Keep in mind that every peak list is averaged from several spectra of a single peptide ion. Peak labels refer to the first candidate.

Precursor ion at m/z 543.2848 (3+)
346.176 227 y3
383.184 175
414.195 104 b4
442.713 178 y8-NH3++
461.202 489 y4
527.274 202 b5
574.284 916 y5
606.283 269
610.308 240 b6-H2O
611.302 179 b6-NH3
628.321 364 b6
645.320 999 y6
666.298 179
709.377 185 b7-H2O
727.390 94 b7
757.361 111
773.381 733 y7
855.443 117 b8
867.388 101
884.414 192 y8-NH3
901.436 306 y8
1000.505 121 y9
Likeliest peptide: NLEGLTVQQALDGNR, very strong, 99%
Modifications: none; Formula: C67H114N22O25; Share of listed intensity explained: 87%; Bonds covered: 9 of 14; Order not fixed by the main ion series: N1-G4, G13-R15

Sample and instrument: This one is from Zea mays. Precursors were fragmented using CID.